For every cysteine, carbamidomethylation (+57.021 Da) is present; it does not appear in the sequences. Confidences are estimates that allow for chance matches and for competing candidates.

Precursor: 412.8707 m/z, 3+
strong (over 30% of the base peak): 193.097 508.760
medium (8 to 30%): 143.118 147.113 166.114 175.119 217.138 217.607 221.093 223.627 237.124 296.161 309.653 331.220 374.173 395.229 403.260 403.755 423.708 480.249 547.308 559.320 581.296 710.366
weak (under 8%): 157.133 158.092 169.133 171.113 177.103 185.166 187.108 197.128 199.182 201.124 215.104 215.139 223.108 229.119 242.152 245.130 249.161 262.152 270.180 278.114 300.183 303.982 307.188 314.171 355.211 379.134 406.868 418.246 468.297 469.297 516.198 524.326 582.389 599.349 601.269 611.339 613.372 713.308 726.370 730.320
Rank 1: GYGLVEGDDRR 0.99
Chemical formula: C51H81N17O19; Theoretical neutral mass: 1235.5895 Da; Explained intensity: 54%; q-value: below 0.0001; From protein: Supervillin (SVIL, O46385); Neutral mass: 1235.590 Da; Order taken from the database: G1-Y2, G7-D8
Assignments:
- GL-CO internal, 143.118
- y1-NH3, 158.092
- y2++, 166.114
- GL internal, 171.113
- y1, 175.119
- a2, 193.097
- VE-CO internal, 201.124
- b2, 221.093
- y3++, 223.627
- VE internal, 229.119
- GLV internal, 270.180
- b3, 278.114
- y5++, 309.653
- y2, 331.220
- y6++, 374.173
- prec-H2O+++, 406.868
- y7++, 423.708
- y8++, 480.249
- y9++, 508.760
- y5-NH3, 601.269
- y6-NH3, 730.320

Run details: Sample source (organism): Bos taurus. Sample details: material: testes parenchyma. The protease used was trypsin. Spectra were recorded on Q Exactive using HCD fragmentation.